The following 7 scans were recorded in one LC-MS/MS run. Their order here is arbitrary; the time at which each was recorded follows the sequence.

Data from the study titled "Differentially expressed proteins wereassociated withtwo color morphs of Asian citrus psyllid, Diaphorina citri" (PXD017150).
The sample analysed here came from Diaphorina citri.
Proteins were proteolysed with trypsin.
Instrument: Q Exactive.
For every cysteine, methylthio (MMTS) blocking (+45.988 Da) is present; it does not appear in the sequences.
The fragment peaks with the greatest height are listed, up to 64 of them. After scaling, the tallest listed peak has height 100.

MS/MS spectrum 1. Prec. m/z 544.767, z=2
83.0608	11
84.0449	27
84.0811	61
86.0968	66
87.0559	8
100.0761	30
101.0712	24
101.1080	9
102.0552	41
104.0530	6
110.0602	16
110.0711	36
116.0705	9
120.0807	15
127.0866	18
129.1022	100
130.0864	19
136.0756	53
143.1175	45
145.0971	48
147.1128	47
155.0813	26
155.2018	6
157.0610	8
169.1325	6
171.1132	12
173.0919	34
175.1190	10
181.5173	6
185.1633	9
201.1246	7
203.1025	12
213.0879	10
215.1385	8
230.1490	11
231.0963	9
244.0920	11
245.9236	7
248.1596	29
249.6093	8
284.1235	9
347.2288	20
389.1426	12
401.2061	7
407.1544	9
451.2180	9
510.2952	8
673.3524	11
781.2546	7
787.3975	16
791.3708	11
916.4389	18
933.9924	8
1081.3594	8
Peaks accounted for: y_1 147.1128 | y_2 248.1596 | y_3 347.2288 | y_4 510.2952 | y_5 673.3524 | y_6 787.3975 | y_7 916.4389 | b_2 173.0919 | y_1-H2O 129.1022 | y_1-NH3 130.0864 | y_2-H2O 230.1490 | b_2-H2O 155.0813 | b_3-H2O 284.1235 | a_2 145.0971 | internal ENY-H2O 389.1426 | internal ENY 407.1544 | imm E-H2O 84.0449 | imm K-NH3 84.0811 | imm N 87.0559 | imm K 101.1080 | imm E 102.0552 | imm Y 136.0756
Hits:
1. ATENYYVTK (prob. 0.99)
Elution time: 17.2 minutes

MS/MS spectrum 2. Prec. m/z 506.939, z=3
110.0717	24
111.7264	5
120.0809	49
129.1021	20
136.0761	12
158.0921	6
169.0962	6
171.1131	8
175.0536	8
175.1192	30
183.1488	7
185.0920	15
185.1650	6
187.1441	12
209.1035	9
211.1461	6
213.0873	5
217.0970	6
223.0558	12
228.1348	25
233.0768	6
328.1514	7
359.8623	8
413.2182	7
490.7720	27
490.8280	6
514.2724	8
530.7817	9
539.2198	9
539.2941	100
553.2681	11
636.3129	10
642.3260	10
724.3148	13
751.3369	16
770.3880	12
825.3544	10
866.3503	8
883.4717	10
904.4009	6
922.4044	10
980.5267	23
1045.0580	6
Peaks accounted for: y_1 175.1192 | y_3 413.2182 | y_4 514.2724 | y_5 642.3260 | y_6 770.3880 | y_7 883.4717 | y_8 980.5267 | y_8 2+ 490.7720 | y_9 2+ 539.2941 | b_3 228.1348 | y_1-NH3 158.0921 | y_9-NH3 2+ 530.7817 | internal GL 171.1131 | internal PI-CO 183.1488 | internal DP-CO 185.0920 | internal PI 211.1461 | internal DP 213.0873 | imm H 110.0717
Hits:
1. GGLVDPPIQQTTHR (prob. 0.99)
Elution time: 24.9 minutes

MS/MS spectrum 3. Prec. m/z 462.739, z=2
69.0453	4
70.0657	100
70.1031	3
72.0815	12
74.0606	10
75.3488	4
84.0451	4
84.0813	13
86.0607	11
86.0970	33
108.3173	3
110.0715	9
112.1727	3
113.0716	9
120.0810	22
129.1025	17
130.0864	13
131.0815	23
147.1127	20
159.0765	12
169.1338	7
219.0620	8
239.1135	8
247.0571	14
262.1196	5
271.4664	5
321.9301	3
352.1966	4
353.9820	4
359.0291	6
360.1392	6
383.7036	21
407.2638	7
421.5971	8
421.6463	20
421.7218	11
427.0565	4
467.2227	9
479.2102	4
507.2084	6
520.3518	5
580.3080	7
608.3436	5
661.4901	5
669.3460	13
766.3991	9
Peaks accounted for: y_1 147.1127 | y_3 407.2638 | y_4 520.3518 | y_5 669.3460 | y_6 766.3991 | y_6 2+ 383.7036 | b_2 159.0765 | y_1-H2O 129.1025 | y_1-NH3 130.0864 | a_2 131.0815 | internal PC-CO 219.0620 | internal PC 247.0571 | internal PCI 360.1392 | internal PCIF 507.2084 | imm P 70.0657 | imm T 74.0606 | imm K-NH3 84.0813 | imm L/I 86.0970 | imm F 120.0810
Hits:
1. GTPCIFLK (prob. 0.99)
Likely also present: THLDLPVFNTVK (3+, m/z 461.93): b_2 239.1135 | b_3 352.1966 | b_4 467.2227 | b_5 580.3080 | y_5 608.3436
Elution time: 52.8 minutes

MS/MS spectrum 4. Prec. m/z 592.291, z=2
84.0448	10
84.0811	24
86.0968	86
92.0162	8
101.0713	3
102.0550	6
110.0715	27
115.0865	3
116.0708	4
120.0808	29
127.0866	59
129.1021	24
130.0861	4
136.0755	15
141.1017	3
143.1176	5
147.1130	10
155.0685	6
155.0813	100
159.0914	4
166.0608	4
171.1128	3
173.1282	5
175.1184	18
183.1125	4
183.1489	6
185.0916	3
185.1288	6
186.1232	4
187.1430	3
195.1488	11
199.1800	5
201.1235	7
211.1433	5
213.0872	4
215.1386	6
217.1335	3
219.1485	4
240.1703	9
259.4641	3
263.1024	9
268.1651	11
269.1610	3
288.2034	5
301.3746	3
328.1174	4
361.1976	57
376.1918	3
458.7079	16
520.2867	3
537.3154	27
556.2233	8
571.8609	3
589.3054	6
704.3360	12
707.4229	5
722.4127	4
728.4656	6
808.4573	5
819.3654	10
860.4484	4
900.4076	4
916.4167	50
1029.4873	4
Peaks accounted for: y_1 175.1184 | y_2 361.1976 | y_4 589.3054 | y_5 704.3360 | y_6 819.3654 | y_7 916.4167 | y_7 2+ 458.7079 | y_8 1029.4873 | b_2 155.0813 | b_3 268.1651 | a_2 127.0866 | a_3 240.1703 | internal PL-CO 183.1489 | internal PD-CO 185.0916 | internal PL 211.1433 | internal PD 213.0872 | internal PDDLD 556.2233 | imm L/I 86.0968 | imm W 159.0914
Hits:
1. GPLPDDLDWR (prob. 0.99)
Elution time: 51.2 minutes

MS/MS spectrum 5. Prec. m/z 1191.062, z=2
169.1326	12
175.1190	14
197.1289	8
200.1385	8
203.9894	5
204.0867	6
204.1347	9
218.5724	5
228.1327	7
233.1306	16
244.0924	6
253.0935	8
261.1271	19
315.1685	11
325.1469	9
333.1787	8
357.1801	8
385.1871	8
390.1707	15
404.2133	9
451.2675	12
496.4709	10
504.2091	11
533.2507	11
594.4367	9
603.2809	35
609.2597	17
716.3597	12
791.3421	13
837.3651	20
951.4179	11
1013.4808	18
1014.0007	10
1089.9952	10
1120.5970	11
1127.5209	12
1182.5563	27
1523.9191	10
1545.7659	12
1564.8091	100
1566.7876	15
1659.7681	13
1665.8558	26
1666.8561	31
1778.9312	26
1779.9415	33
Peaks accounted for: y_2 204.1347 | y_3 333.1787 | y_4 404.2133 | y_5 533.2507 | y_7 791.3421 | y_14 1659.7681 | b_2 228.1327 | b_3 357.1801 | b_5 609.2597 | b_7 837.3651 | b_8 951.4179 | y_3-H2O 315.1685 | a_2 200.1385 | precursor-NH3 2+ 1182.5563
Hits:
1. NLEHDIDNIREQLEEEAEGK (prob. 0.99)
Elution time: 84.1 minutes

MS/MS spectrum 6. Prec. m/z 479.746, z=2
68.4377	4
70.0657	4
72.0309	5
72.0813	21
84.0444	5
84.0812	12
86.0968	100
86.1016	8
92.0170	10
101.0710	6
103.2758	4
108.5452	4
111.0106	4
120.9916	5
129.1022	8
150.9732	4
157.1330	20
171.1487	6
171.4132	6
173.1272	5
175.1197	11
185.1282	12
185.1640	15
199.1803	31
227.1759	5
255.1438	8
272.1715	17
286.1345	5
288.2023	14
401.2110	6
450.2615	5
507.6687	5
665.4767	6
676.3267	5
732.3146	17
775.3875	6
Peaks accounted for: y_1 175.1197 | y_2 272.1715 | y_3 401.2110 | y_6 732.3146 | b_2 227.1759 | y_2-NH3 255.1438 | a_2 199.1803 | imm P 70.0657 | imm E-H2O 84.0444 | imm L/I 86.0968
Hits:
1. LLSEDEPR (prob. 0.98)
Elution time: 17.5 minutes

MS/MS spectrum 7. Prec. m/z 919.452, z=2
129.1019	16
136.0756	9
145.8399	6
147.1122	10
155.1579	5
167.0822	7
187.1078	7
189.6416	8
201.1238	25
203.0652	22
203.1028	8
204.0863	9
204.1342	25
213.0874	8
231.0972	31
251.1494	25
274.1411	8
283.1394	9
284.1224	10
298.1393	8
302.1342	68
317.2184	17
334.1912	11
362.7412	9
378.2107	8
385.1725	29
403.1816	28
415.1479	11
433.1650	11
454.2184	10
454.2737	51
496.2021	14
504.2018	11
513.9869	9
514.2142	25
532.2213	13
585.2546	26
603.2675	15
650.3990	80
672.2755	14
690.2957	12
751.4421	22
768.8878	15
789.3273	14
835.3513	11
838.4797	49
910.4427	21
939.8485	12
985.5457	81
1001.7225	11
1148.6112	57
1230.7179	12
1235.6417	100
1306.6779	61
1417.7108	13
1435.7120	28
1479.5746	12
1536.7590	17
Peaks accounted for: y_1 147.1122 | y_2 204.1342 | y_3 317.2184 | y_4 454.2737 | y_6 650.3990 | y_7 751.4421 | y_8 838.4797 | y_9 985.5457 | y_10 1148.6112 | y_11 1235.6417 | y_12 1306.6779 | y_13 1435.7120 | y_14 1536.7590 | y_14 2+ 768.8878 | b_2 203.0652 | b_3 302.1342 | b_4 403.1816 | b_5 532.2213 | b_6 603.2675 | b_7 690.2957 | y_1-H2O 129.1019 | y_2-NH3 187.1078 | y_13-H2O 1417.7108 | b_3-H2O 284.1224 | b_4-H2O 385.1725 | b_5-H2O 514.2142 | b_6-H2O 585.2546 | b_7-H2O 672.2755 | b_8-H2O 835.3513 | a_3 274.1411 | precursor-H2O 2+ 910.4427 | internal VT 201.1238 | internal TE-CO 203.1028 | internal TE-H2O 213.0874 | internal TE 231.0972 | internal HL 251.1494 | imm Y 136.0756
Hits:
1. SDVTEASYFSTPVHLGK (prob. 0.99)
Elution time: 45.2 minutes